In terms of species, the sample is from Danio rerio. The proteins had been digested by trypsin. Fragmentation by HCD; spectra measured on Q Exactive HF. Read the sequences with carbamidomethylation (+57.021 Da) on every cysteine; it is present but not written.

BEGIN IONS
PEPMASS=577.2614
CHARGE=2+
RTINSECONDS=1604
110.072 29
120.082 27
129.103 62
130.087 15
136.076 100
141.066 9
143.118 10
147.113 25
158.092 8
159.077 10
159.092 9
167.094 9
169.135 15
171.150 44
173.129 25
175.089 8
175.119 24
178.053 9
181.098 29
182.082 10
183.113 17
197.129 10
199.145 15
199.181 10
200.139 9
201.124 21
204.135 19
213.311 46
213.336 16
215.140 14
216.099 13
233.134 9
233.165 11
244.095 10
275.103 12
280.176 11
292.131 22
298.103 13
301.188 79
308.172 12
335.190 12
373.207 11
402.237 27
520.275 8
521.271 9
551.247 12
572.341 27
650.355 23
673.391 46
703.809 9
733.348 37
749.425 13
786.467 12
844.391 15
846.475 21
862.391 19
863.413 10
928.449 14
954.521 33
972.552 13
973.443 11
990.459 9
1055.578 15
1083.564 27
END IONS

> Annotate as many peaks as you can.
{"136.076": "immonium Y", "129.103": "y1-H2O", "733.348": "y6", "147.113": "y1", "292.131": "b2", "862.391": "y7", "844.391": "y7-H2O", "130.087": "y1-NH3", "335.190": "y3", "275.103": "b2-NH3", "973.443": "y8-NH3", "159.092": "immonium W", "521.271": "y4", "990.459": "y8"}

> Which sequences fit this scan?
YQEPDWSTK
Posterior probability: 0.99

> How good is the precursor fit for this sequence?
Compared with the calculated m/z (577.2617), the error amounts to -0.4 ppm.

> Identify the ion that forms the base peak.
m/z 136.076 is assigned as immonium Y, that is, the immonium ion of tyrosine.

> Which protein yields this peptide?
Cytosolic phospholipase A2 gamma isoform X1 (zmp:0000000629, A0AC58JND6), residues 145 to 153; the same sequence is also encoded elsewhere (other genes: 3).